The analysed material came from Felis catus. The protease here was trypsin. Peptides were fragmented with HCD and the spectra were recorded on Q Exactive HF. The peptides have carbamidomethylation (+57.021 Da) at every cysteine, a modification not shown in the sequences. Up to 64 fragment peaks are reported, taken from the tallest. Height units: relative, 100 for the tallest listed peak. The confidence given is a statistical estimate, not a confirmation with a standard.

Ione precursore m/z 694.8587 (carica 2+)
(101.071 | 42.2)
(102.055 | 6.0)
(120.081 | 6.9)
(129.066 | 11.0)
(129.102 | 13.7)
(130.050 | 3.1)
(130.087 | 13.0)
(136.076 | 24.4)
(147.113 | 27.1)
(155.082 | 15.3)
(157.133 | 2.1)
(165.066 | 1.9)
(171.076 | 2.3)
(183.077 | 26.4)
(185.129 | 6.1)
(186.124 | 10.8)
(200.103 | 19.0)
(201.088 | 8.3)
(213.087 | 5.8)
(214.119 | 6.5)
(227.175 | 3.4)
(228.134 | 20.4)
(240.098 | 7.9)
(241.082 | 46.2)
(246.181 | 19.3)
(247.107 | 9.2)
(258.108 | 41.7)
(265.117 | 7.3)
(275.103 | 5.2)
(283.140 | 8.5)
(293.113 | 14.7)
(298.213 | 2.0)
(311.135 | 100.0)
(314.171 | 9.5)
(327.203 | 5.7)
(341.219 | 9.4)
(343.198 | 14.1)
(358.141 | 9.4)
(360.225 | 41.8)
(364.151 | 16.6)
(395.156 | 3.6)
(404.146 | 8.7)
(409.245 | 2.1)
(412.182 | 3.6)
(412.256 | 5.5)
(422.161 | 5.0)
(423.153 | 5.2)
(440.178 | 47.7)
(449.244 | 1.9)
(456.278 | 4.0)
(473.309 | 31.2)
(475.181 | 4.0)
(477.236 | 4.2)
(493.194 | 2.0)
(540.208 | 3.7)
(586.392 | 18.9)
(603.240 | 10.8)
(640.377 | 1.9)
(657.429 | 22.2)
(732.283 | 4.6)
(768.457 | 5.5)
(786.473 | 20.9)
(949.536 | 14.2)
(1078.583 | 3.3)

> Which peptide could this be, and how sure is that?
(pyro)-QAQEYEALLNVK
Probability correct: 0.99
Other candidates: -

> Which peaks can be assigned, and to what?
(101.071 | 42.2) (immonium Q)
(102.055 | 6.0) (immonium E)
(120.081 | 6.9) (unknown)
(129.066 | 11.0) (unknown)
(129.102 | 13.7) (y(1)-H2O)
(130.050 | 3.1) (unknown)
(130.087 | 13.0) (y(1)-NH3)
(136.076 | 24.4) (immonium Y)
(147.113 | 27.1) (y(1))
(155.082 | 15.3) (a(2))
(157.133 | 2.1) (int AL-CO)
(165.066 | 1.9) (b(2)-H2O)
(171.076 | 2.3) (unknown)
(183.077 | 26.4) (b(2))
(185.129 | 6.1) (int AL)
(186.124 | 10.8) (int NV-CO)
(200.103 | 19.0) (int AQ)
(201.088 | 8.3) (int EA)
(213.087 | 5.8) (unknown)
(214.119 | 6.5) (int NV)
(227.175 | 3.4) (int LL)
(228.134 | 20.4) (int LN)
(240.098 | 7.9) (int QE-H2O)
(241.082 | 46.2) (unknown)
(246.181 | 19.3) (y(2))
(247.107 | 9.2) (unknown)
(258.108 | 41.7) (int QE)
(265.117 | 7.3) (int EY-CO)
(275.103 | 5.2) (int EY-H2O)
(283.140 | 8.5) (a(3))
(293.113 | 14.7) (int EY)
(298.213 | 2.0) (int ALL)
(311.135 | 100.0) (b(3))
(314.171 | 9.5) (int EAL)
(327.203 | 5.7) (int LNV)
(341.219 | 9.4) (int LLN)
(343.198 | 14.1) (y(3)-NH3)
(358.141 | 9.4) (unknown)
(360.225 | 41.8) (y(3))
(364.151 | 16.6) (int YEA)
(395.156 | 3.6) (unknown)
(404.146 | 8.7) (unknown)
(409.245 | 2.1) (unknown)
(412.182 | 3.6) (a(4))
(412.256 | 5.5) (int ALLN)
(422.161 | 5.0) (unknown)
(423.153 | 5.2) (b(4)-NH3)
(440.178 | 47.7) (b(4))
(449.244 | 1.9) (unknown)
(456.278 | 4.0) (y(4)-NH3)
(473.309 | 31.2) (y(4))
(475.181 | 4.0) (unknown)
(477.236 | 4.2) (int YEAL)
(493.194 | 2.0) (int EYEA)
(540.208 | 3.7) (unknown)
(586.392 | 18.9) (y(5))
(603.240 | 10.8) (b(5))
(640.377 | 1.9) (unknown)
(657.429 | 22.2) (y(6))
(732.283 | 4.6) (b(6))
(768.457 | 5.5) (y(7)-H2O)
(786.473 | 20.9) (y(7))
(949.536 | 14.2) (y(8))
(1078.583 | 3.3) (y(9))

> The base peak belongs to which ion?
The ion observed at m/z 311.135 is b(3). It represents the first 3 residues (QAQ), charge 1+.

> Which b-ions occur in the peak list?
b2, b3, b4, b5 and b6.